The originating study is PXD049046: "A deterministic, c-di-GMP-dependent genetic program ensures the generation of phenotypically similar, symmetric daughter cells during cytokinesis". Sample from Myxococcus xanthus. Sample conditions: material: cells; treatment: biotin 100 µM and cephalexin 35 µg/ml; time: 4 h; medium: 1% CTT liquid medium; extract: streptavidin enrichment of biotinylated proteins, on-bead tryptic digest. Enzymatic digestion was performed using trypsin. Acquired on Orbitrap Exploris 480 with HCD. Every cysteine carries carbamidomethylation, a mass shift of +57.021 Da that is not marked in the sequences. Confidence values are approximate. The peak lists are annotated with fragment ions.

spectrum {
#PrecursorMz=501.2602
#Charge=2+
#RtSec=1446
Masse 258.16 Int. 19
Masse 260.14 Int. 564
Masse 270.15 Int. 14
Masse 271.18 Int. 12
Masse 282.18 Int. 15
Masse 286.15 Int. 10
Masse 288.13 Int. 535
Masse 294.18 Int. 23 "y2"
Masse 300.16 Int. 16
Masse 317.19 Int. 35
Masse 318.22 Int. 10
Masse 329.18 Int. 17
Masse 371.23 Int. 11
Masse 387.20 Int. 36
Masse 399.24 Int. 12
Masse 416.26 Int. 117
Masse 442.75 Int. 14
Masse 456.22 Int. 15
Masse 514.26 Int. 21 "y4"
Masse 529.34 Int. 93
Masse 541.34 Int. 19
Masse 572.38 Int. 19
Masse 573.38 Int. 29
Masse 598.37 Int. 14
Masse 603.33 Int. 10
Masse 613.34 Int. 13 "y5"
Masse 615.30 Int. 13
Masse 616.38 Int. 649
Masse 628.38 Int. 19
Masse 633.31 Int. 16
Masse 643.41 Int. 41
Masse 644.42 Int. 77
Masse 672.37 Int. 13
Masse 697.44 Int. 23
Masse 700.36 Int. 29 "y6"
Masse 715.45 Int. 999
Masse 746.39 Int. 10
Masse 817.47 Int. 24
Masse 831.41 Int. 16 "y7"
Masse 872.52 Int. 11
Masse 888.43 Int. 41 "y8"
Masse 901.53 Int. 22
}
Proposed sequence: LGMSVGYKF
Estimated confidence: highly likely, 90%
Monoisotopic mass: 1000.5052 Da
Error: +0.7 ppm
Explained intensity: 4%
Bonds covered: 6 of 8
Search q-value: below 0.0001
Precursor neutral mass: 1000.506 Da
Looks chimeric with: TWVSIVAAR/2 at m/z 501.79, with b2 288.13, b3 387.20, y4 416.26, y5 529.34, y6 616.38, y7 715.45, y8 901.53